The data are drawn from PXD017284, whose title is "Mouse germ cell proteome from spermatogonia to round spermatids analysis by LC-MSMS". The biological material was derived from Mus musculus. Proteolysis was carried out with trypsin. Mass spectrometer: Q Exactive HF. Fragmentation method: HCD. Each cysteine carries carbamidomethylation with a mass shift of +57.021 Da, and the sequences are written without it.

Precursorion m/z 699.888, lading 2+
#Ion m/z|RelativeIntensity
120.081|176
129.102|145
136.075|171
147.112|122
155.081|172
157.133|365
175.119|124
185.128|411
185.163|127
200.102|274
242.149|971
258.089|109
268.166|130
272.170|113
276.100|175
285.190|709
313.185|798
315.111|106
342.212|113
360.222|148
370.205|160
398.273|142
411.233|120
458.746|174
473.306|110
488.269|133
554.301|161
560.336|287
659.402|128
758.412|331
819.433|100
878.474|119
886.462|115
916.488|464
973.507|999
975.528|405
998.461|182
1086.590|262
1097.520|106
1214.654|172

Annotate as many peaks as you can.
147.11 y1 +K | 360.22 y3 +NV | 473.31 y4 +L | 560.34 y5 +S | 659.40 y6 +V | 819.43 y7 +C | 916.49 y8 +P | 458.75 y8++ | 973.51 y9 +G | 1086.59 y10 +I | 1214.65 y12 +GA | 185.13 b2 +IA | 242.15 b3 +G | 313.19 b4 +A | 129.10 y1-H2O | 342.21 y3-H2O | 157.13 a2 | 285.19 a4 | 155.08 internal GP | 200.10 internal AGA | 258.09 internal PC | 268.17 internal IGP | 315.11 internal GPC

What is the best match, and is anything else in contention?
IAGAIGPCVSLNVK
P(correct): 99%
Runners-up: -